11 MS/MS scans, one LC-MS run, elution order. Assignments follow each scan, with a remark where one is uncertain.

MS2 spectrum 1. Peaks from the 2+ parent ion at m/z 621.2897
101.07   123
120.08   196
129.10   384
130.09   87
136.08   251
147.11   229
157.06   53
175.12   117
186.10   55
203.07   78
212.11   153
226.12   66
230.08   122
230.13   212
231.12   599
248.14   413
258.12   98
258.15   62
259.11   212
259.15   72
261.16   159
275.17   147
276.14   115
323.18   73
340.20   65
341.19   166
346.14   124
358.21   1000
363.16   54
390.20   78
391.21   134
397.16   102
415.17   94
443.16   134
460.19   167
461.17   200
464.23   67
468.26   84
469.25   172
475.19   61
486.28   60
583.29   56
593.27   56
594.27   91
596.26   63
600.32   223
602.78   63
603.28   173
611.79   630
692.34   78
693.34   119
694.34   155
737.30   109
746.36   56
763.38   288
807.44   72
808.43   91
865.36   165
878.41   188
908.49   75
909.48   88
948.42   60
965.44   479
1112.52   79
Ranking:
#1 QFSDYNQPNK selected as M+1	secure
Monoisotopic mass: 1239.5520 Da
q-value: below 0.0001
Order not shown by the fragments: none
Fragment ions:
m/z 101.07: a1
m/z 120.08: imm. F
m/z 129.10: y1-H2O
m/z 130.09: y1-NH3
m/z 136.08: imm. Y
m/z 147.11: y1
m/z 203.07: SD internal
m/z 212.11: PN internal
m/z 226.12: QP internal
m/z 248.14: a2
m/z 259.11: b2-NH3
m/z 261.16: y2
m/z 276.14: b2
m/z 340.20: y3-H2O
m/z 341.19: y3-NH3
m/z 346.14: b3-NH3
m/z 358.21: y3
m/z 460.19: b4-H2O
m/z 461.17: b4-NH3
m/z 468.26: y4-H2O
m/z 469.25: y4-NH3
m/z 486.28: y4
m/z 583.29: y5-NH3
m/z 600.32: y5
m/z 611.79: p-H2O^2+
m/z 737.30: b6-H2O
m/z 746.36: y6-NH3
m/z 763.38: y6
m/z 865.36: b7-H2O
m/z 878.41: y7
m/z 948.42: y8-NH3
m/z 965.44: y8
m/z 1112.52: y9

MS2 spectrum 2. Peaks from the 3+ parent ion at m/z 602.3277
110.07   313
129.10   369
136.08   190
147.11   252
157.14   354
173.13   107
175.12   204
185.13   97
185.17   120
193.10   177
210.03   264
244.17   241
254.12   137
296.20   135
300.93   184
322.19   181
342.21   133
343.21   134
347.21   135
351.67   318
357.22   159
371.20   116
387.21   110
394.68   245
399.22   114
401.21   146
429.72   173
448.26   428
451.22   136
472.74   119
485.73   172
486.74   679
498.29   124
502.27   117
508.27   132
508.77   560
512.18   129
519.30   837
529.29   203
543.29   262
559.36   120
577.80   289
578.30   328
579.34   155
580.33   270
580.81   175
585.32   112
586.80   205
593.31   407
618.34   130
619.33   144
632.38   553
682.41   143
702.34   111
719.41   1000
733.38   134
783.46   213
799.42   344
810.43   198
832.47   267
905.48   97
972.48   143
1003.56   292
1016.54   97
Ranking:
#1 AIHGEHGVGNLSLATATR selected as M+1	secure
Monoisotopic mass: 1802.9387 Da
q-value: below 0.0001
Order not shown by the fragments: A1-I2, G4-E5, A16-T17
Fragment ions:
m/z 110.07: imm. H
m/z 157.14: a2
m/z 175.12: y1
m/z 185.13: b2
m/z 322.19: b3
m/z 347.21: y3
m/z 351.67: b7^2+
m/z 357.22: LATA internal
m/z 401.21: b8^2+
m/z 429.72: b9^2+
m/z 448.26: y4
m/z 486.74: b10^2+
m/z 502.27: y5-NH3
m/z 508.27: b5
m/z 519.30: y5
m/z 543.29: b11^2+
m/z 577.80: b12-H2O^2+
m/z 578.30: b12-NH3^2+
m/z 580.33: y12^2+
m/z 586.80: b12^2+
m/z 632.38: y6
m/z 702.34: b7
m/z 719.41: y7
m/z 733.38: y15-NH3^2+
m/z 810.43: y16^2+
m/z 972.48: b10
m/z 1003.56: y10

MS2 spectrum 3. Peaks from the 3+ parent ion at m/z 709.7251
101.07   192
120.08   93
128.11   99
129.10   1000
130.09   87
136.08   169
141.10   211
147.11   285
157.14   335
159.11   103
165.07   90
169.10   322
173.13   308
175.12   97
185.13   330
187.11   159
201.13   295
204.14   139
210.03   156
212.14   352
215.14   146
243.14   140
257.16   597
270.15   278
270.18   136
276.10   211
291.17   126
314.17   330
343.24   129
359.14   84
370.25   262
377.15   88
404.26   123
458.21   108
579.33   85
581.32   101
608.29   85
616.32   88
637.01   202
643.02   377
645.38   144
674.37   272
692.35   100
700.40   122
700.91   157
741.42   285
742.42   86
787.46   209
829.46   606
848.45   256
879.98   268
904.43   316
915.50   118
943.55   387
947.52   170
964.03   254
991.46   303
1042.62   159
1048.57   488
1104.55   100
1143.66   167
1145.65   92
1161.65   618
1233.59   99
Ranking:
#1 VTPATPNTSIFEKPATEPVK	probable
Monoisotopic mass: 2126.1259 Da
Error: +12.9 ppm
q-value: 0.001
Order not shown by the fragments: V1-T2, P6-K13, P14-E17, P18-V19
Fragment ions:
m/z 120.08: imm. F
m/z 129.10: y1-H2O
m/z 130.09: y1-NH3
m/z 147.11: y1
m/z 173.13: a2
m/z 201.13: b2
m/z 270.15: TPA internal
m/z 270.18: a3
m/z 314.17: y6-NH3^2+
m/z 343.24: y3
m/z 643.02: y18^3+
m/z 741.42: y7
m/z 829.46: y15^2+
m/z 879.98: y16^2+
m/z 915.50: y17^2+
m/z 964.03: y18^2+

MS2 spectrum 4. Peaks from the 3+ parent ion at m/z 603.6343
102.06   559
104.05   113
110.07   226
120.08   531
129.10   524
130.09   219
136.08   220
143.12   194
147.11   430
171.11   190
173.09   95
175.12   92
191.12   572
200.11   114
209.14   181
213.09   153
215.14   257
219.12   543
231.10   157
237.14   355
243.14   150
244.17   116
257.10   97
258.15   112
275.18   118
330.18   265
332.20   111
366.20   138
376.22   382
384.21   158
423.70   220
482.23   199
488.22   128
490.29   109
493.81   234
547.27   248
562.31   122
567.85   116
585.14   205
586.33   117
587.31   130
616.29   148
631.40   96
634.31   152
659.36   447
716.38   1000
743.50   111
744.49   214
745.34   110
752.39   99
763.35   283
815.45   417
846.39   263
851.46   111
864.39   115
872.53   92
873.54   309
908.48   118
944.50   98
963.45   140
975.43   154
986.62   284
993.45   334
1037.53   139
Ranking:
#1 HVFYSETEVGPWTQK selected as M+1	secure
Monoisotopic mass: 1806.8577 Da
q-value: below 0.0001
Order not shown by the fragments: H1-V2
Fragment ions:
m/z 102.06: imm. E
m/z 110.07: imm. H
m/z 120.08: imm. F
m/z 129.10: y1-H2O
m/z 130.09: y1-NH3
m/z 136.08: imm. Y
m/z 147.11: y1
m/z 209.14: a2
m/z 213.09: ET-H2O internal
m/z 231.10: ET internal
m/z 237.14: b2
m/z 258.15: y2-NH3
m/z 275.18: y2
m/z 330.18: y5^2+
m/z 366.20: b3-H2O
m/z 376.22: y3
m/z 384.21: b3
m/z 423.70: b7-H2O^2+
m/z 488.22: b8-H2O^2+
m/z 547.27: b4
m/z 562.31: y4
m/z 616.29: b5-H2O
m/z 634.31: b5
m/z 659.36: y5
m/z 716.38: y6
m/z 745.34: b6-H2O
m/z 763.35: b6
m/z 815.45: y7
m/z 846.39: b7-H2O
m/z 864.39: b7
m/z 944.50: y8
m/z 975.43: b8-H2O
m/z 993.45: b8

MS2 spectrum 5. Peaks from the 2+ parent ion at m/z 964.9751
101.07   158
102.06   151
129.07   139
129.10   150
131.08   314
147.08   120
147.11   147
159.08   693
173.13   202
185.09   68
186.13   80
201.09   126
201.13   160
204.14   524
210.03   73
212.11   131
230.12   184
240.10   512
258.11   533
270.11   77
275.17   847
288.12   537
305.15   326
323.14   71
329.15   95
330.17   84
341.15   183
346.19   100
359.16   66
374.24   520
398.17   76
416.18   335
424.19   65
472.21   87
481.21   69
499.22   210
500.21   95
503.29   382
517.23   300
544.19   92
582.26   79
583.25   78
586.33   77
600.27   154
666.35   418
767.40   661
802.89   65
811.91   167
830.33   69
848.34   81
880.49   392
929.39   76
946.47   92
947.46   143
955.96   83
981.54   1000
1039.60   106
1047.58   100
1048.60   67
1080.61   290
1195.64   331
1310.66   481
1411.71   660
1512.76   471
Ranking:
#1 SAEQTTDDVTLTYEVAGK selected as M+1	secure
Monoisotopic mass: 1926.9058 Da
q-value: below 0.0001
Source protein: Dihydrolipoyl dehydrogenase (lpdA, A0AB35G0N3)
Protein's organism: Leuconostoc gelidum
Order not shown by the fragments: S1-A2
Fragment ions:
m/z 101.07: imm. Q
m/z 102.06: imm. E
m/z 129.07: AG internal
m/z 129.10: y1-H2O
m/z 131.08: a2
m/z 147.11: y1
m/z 159.08: b2
m/z 173.13: VT-CO internal
m/z 186.13: y2-H2O
m/z 201.09: AE internal
m/z 201.13: VT internal
m/z 204.14: y2
m/z 212.11: QT-H2O internal
m/z 230.12: QT internal
m/z 240.10: EQ-H2O internal
m/z 258.11: EQ internal
m/z 270.11: b3-H2O
m/z 275.17: y3
m/z 288.12: b3
m/z 329.15: AEQ internal
m/z 341.15: EQT-H2O internal
m/z 359.16: EQT internal
m/z 374.24: y4
m/z 398.17: b4-H2O
m/z 416.18: b4
m/z 499.22: b5-H2O
m/z 500.21: b5-NH3
m/z 503.29: y5
m/z 517.23: b5
m/z 600.27: b6-H2O
m/z 666.35: y6
m/z 767.40: y7
m/z 811.91: y15-H2O^2+
m/z 830.33: b8-H2O
m/z 848.34: b8
m/z 880.49: y8
m/z 929.39: b9-H2O
m/z 955.96: p-NH3^2+
m/z 981.54: y9
m/z 1080.61: y10
m/z 1195.64: y11
m/z 1310.66: y12
m/z 1411.71: y13
m/z 1512.76: y14

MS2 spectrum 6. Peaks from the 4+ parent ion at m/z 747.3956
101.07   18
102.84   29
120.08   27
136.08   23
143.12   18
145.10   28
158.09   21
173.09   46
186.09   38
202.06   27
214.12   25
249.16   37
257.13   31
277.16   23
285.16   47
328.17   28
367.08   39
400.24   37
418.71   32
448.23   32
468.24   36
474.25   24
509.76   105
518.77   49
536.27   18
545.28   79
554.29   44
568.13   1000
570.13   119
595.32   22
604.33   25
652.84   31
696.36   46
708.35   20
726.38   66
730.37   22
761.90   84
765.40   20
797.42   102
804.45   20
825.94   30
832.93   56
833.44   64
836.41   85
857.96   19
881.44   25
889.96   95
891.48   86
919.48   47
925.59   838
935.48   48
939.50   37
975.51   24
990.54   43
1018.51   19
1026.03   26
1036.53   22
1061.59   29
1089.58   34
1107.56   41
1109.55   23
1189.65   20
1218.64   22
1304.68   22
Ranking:
#1 ATGGVHNAQVTAVNAAAFDQAVSSLRPM(ox)GK selected as M+2	probable
Monoisotopic mass: 2983.4934 Da
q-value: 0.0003
Order not shown by the fragments: A1-T2, G3-A8, A21-V22, S24-L25, P27-K30
Fragment ions:
m/z 101.07: imm. Q
m/z 120.08: imm. F
m/z 145.10: a2
m/z 173.09: b2
m/z 214.12: GGV internal
m/z 257.13: NAA internal
m/z 285.16: AVN internal
m/z 328.17: NAAA internal
m/z 418.71: b9^2+
m/z 448.23: y4
m/z 468.24: b10^2+
m/z 509.76: b11-H2O^2+
m/z 518.77: b11^2+
m/z 545.28: b12-H2O^2+
m/z 554.29: b12^2+
m/z 595.32: y11^2+
m/z 604.33: y5
m/z 652.84: y12^2+
m/z 696.36: b15^2+
m/z 708.35: b8
m/z 726.38: y13^2+
m/z 761.90: y14^2+
m/z 797.42: y15^2+
m/z 804.45: y7
m/z 832.93: y16^2+
m/z 833.44: y16^2+ 13C
m/z 836.41: b9
m/z 857.96: y17-CH4SO^2+
m/z 881.44: y17-NH3^2+
m/z 889.96: y17^2+
m/z 891.48: y8
m/z 935.48: b10
m/z 939.50: y18^2+
m/z 1018.51: b11-H2O
m/z 1036.53: b11
m/z 1061.59: y10
m/z 1107.56: b12
m/z 1189.65: y11
m/z 1304.68: y12

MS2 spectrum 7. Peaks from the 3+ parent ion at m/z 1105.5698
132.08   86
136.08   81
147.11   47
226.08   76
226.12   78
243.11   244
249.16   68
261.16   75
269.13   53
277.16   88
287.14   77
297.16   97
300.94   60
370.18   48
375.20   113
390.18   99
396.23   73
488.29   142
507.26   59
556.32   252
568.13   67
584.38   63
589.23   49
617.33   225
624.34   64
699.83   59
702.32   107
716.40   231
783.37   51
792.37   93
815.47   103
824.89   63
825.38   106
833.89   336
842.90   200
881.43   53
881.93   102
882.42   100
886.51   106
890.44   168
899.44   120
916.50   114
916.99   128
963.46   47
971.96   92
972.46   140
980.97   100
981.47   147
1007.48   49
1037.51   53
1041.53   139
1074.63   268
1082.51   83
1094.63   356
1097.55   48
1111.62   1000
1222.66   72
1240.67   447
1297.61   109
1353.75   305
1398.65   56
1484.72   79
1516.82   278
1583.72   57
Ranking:
#1 NQFGGVVHDQSQTGQTLYIEPQAVVELNNK selected as M+1	secure
Monoisotopic mass: 3312.6375 Da
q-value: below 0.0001
Order not shown by the fragments: N1-Q2, G4-Q10, S11-Q12, G14-Q15, P21-Q22
Fragment ions:
m/z 136.08: imm. Y
m/z 147.11: y1
m/z 226.08: b2-NH3
m/z 226.12: PQ internal
m/z 243.11: b2
m/z 249.16: LY-CO internal
m/z 261.16: y2
m/z 269.13: QTG-H2O internal
m/z 277.16: LY internal
m/z 287.14: QTG internal
m/z 297.16: PQA internal
m/z 375.20: y3
m/z 390.18: b3
m/z 396.23: PQAV internal
m/z 488.29: y4
m/z 556.32: y10^2+
m/z 617.33: y5
m/z 624.34: PQAVVE internal
m/z 699.83: b13^2+
m/z 716.40: y6
m/z 783.37: b15-H2O^2+
m/z 792.37: b15^2+
m/z 815.47: y7
m/z 833.89: b16-H2O^2+
m/z 842.90: b16^2+
m/z 886.51: y8
m/z 890.44: b17-H2O^2+
m/z 899.44: b17^2+
m/z 971.96: b18-H2O^2+
m/z 972.46: b18-NH3^2+
m/z 980.97: b18^2+
m/z 981.47: b18^2+ 13C
m/z 1037.51: b19^2+
m/z 1082.51: b10
m/z 1111.62: y10
m/z 1222.66: y11-H2O
m/z 1240.67: y11
m/z 1297.61: b12
m/z 1353.75: y12
m/z 1398.65: b13
m/z 1516.82: y13

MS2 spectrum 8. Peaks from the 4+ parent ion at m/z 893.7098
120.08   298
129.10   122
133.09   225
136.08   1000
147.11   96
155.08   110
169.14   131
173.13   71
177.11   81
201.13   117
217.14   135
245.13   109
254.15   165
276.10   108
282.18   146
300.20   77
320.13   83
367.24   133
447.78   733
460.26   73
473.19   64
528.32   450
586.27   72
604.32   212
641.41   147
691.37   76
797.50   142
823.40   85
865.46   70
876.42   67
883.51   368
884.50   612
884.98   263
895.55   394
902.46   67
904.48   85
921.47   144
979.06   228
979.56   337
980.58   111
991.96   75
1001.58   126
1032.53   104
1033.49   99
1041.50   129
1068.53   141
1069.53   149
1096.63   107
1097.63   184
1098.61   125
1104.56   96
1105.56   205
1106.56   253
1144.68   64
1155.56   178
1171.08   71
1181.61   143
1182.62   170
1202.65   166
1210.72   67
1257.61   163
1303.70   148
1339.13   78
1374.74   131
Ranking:
#1 LMSPSPVHYGDKPNEN(deam)TNVIDFGYPGVLPVANK selected as M+1	outside chance
#2 LMSPSPVHYGDKPN(deam)ENTNVIDFGYPGVLPVANK selected as M+1	outside chance
#3 LMSPSPVHYGDKPNENTN(deam)VIDFGYPGVLPVANK selected as M+1	outside chance
Fragment ions for the leading candidate:
m/z 120.08: imm. F
m/z 129.10: y1-H2O
m/z 136.08: imm. Y
m/z 147.11: y1
m/z 217.14: a2
m/z 245.13: b2
m/z 254.15: PGV internal
m/z 320.13: DFG internal
m/z 367.24: PGVL internal
m/z 447.78: y9^2+
m/z 473.19: HYGD internal
m/z 528.32: y5
m/z 641.41: y6
m/z 797.50: y8
m/z 991.96: b18^2+
m/z 1041.50: b19^2+
m/z 1069.53: b10
m/z 1155.56: b21^2+
m/z 1257.61: b23^2+
m/z 1339.13: b24^2+

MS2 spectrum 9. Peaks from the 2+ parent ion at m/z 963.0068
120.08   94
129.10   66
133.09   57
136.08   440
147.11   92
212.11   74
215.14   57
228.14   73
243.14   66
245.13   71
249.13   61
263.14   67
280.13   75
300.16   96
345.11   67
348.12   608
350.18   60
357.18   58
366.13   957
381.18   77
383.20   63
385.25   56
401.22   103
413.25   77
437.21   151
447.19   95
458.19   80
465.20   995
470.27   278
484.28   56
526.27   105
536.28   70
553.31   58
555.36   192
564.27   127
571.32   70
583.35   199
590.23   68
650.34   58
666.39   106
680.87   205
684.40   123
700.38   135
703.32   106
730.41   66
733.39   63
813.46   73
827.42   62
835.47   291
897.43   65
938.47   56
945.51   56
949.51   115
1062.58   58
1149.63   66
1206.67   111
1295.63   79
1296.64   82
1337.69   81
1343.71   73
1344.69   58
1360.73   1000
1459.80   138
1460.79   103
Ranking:
#1 DSYVVPNSLNPSLDYLK selected as M+1	secure
Monoisotopic mass: 1922.9626 Da
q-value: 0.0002
Source protein: Holliday junction resolvase RecU (recU, A0A9Q3XTI2)
Protein's organism: Leuconostoc gasicomitatum
Order not shown by the fragments: D1-Y3, P6-N7, S8-L9, P11-L16
Fragment ions:
m/z 129.10: y1-H2O
m/z 136.08: imm. Y
m/z 147.11: y1
m/z 212.11: PN internal
m/z 228.14: LN internal
m/z 263.14: YV internal
m/z 348.12: b3-H2O
m/z 350.18: SYV internal
m/z 366.13: b3
m/z 437.21: a4
m/z 447.19: b4-H2O
m/z 465.20: b4
m/z 526.27: PNSLN internal
m/z 536.28: a5
m/z 564.27: b5
m/z 680.87: y12^2+
m/z 730.41: y13^2+
m/z 835.47: y7
m/z 949.51: y8
m/z 1149.63: y10
m/z 1343.71: y12-NH3
m/z 1360.73: y12
m/z 1459.80: y13

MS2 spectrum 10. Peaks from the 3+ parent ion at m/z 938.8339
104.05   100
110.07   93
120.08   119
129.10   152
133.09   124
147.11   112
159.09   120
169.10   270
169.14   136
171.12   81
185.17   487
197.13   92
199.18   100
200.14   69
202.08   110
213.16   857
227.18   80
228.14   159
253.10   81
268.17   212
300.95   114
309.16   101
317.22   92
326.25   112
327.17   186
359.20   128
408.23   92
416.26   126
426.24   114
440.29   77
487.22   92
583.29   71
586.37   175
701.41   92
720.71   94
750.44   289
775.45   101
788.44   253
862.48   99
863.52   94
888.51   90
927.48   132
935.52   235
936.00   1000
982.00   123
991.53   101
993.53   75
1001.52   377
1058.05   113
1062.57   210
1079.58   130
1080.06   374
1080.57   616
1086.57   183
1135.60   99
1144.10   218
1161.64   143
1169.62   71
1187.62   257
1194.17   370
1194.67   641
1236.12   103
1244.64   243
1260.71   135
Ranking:
#1 VLINSN(deam)GLMPNDGQVVVAEVTRFPDK selected as M+1	probable
Monoisotopic mass: 2812.4429 Da
Order not shown by the fragments: V1-L2, P10-V15, E19-F23, P24-D25
Fragment ions:
m/z 104.05: imm. M
m/z 120.08: imm. F
m/z 129.10: y1-H2O
m/z 147.11: y1
m/z 185.17: a2
m/z 213.16: b2
m/z 326.25: b3
m/z 359.20: y3
m/z 440.29: b4
m/z 927.48: y17-NH3^2+
m/z 936.00: y17^2+
m/z 991.53: y8
m/z 1001.52: y18^2+
m/z 1058.05: y19^2+
m/z 1062.57: y9
m/z 1086.57: y20^2+
m/z 1144.10: y21^2+
m/z 1161.64: y10
m/z 1236.12: y23-NH3^2+
m/z 1260.71: y11

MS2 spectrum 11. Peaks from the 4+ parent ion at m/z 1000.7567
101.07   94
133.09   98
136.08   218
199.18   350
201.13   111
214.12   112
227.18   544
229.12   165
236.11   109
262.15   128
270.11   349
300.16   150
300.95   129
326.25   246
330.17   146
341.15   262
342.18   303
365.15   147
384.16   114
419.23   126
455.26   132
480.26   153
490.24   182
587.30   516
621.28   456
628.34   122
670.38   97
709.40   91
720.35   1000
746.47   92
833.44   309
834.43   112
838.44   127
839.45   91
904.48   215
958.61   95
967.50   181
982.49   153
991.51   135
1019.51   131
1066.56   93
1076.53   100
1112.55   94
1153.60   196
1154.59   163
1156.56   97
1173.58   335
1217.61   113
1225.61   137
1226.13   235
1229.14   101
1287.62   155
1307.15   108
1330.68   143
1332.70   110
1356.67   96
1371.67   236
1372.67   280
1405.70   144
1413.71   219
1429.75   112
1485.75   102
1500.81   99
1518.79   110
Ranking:
#1 LLVLDADTGLYEDKHFYDILDYVNPGDAIVMNNSR selected as M+1	probable
Monoisotopic mass: 3997.9408 Da
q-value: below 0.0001
Source protein: S-adenosylmethionine:tRNA ribosyltransferase-isomerase (queA, A0ABP2B6A9)
Protein's organism: Leuconostoc gasicomitatum
Order not shown by the fragments: L4-D21, S34-R35
Fragment ions:
m/z 136.08: imm. Y
m/z 199.18: a2
m/z 201.13: LD-CO internal
m/z 214.12: VN internal
m/z 227.18: b2
m/z 229.12: LD internal
m/z 262.15: y2
m/z 270.11: PGD internal
m/z 300.16: LDA internal
m/z 326.25: b3
m/z 341.15: PGDA internal
m/z 384.16: NPGD internal
m/z 490.24: y4
m/z 587.30: y11^2+
m/z 621.28: y5
m/z 720.35: y6
m/z 833.44: y7
m/z 904.48: y8
m/z 1019.51: y9
m/z 1076.53: y10
m/z 1156.56: y11-NH3
m/z 1173.58: y11
m/z 1225.61: b21^2+
m/z 1287.62: y12
m/z 1307.15: b22^2+
m/z 1413.71: b24^2+

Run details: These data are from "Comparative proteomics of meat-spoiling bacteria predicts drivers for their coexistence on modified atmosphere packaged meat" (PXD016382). Sample conditions: material: bacterial cells; medium: meat simulation medium; time: exponential growth phase. Cleaved with trypsin. The spectra come from Q Exactive HF-X, and fragmentation was by HCD.